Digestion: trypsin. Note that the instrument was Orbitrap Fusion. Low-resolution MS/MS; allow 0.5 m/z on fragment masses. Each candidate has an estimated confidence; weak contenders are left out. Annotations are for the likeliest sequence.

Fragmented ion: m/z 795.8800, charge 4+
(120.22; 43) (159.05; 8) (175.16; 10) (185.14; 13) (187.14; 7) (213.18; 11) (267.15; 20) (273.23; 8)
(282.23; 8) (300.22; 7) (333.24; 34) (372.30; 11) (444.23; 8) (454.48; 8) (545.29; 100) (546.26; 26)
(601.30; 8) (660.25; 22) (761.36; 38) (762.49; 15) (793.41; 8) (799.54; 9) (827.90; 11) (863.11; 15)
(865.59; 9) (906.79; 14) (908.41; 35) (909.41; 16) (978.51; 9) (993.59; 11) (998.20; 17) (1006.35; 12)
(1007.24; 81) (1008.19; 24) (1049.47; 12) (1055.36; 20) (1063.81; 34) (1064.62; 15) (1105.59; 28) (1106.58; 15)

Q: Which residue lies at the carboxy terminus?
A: Arginine, i.e. R.

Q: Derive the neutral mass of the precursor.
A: The value is 3179.491 Da, the product of (m/z − 1.00728) and 4.

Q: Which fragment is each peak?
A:
120.22  imm(F)
159.05  a2
175.16  y1
187.14  b2
273.23  y5^2
333.24  y3
444.23  b5
545.29  y5
546.26  y5+i
660.25  y6
761.36  y7
762.49  y7+i
793.41  b8
863.11  b18^2
906.79  b19^2
908.41  y8
909.41  y8+i
978.51  b21^2 or a11
998.20  b22-H2O^2
1007.24  b22^2
1055.36  y9
1063.81  b23^2
1105.59  b12
1106.58  b12+i

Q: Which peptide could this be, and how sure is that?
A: DAGAEVLHGGVVPHQEGASSGGIFFTDPDGTR
Match probability: 99%